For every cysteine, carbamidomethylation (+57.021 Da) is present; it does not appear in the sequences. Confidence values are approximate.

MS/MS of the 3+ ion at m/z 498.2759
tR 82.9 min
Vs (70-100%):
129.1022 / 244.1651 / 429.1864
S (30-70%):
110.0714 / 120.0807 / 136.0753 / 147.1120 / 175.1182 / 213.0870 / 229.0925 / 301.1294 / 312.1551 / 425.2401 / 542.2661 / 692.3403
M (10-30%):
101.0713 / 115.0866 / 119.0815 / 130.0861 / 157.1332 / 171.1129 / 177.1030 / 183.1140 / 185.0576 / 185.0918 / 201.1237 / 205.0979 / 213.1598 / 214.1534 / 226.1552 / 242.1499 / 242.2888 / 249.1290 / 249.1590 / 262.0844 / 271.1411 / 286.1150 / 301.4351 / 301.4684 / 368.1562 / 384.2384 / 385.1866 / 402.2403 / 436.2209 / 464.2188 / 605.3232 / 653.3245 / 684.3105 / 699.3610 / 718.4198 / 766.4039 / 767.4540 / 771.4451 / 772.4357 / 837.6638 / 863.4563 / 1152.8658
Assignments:
m/z 147.1120: y1
m/z 244.1651: y2
m/z 767.4540: y7
m/z 384.2384: y7^2+
m/z 301.1294: b2
m/z 429.1864: b3
m/z 542.2661: b4
m/z 129.1022: y1-H2O
m/z 130.0861: y1-NH3
m/z 226.1552: y2-H2O
m/z 312.1551: int. PDV
m/z 425.2401: int. PDVL
m/z 101.0713: imm Q
m/z 110.0714: imm H
m/z 136.0753: imm Y
Best candidate: YHQIPSPDVLVPK (confident, 99%)
Chemical formula: C70H109N17O19
Theoretical neutral mass: 1491.8086 Da
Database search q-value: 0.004
Neutral mass: 1491.806 Da
Residues whose order the peaks leave open: Y1-H2, P5-S6, P7-V11

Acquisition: The sample originates from Sus scrofa domesticus. The proteins had been digested by trypsin. The fragmentation method was HCD, and the measurements were made on Q Exactive HF.